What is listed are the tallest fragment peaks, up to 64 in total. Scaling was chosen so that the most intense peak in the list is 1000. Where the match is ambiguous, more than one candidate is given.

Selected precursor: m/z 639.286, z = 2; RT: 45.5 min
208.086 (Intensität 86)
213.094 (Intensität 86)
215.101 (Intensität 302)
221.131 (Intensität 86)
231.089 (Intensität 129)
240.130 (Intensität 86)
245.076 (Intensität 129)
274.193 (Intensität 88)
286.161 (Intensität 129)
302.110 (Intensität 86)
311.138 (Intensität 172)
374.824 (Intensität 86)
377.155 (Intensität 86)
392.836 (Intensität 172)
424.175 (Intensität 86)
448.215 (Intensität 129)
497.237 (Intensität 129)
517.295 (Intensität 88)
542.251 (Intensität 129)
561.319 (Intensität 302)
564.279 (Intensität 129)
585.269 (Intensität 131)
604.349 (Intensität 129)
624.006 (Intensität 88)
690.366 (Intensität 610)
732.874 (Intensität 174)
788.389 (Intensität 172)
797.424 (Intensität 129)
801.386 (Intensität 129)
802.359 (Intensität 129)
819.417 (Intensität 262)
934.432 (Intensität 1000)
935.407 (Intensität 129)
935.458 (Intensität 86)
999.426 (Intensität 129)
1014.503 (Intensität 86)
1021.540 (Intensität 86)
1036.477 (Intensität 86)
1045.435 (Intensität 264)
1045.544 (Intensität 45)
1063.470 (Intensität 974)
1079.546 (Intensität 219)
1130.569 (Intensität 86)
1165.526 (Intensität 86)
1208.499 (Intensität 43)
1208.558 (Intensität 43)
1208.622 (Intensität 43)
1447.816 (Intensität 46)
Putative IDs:
* DVEDEETWVR - 99%
Calculated mass: 1276.5572 Da | Intensity explained: 48% | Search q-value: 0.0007
Peak identities:
215.101  b2
245.076  int(ED)
274.193  y2
561.319  y4
690.366  y5
801.386  y6-H2O
802.359  y6-NH3
819.417  y6
934.432  y7
1063.470  y8

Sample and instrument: Source species: Oncorhynchus mykiss. Recorded for this sample: material: posterior intestinal mucosa; treatment: Yersinia ruckeri biotype 2 (A7959-11) bath exposure; time: 3 days post exposure; extract: FASP tryptic digest. The peptides come from proteins digested with trypsin. Instrument | TripleTOF 5600.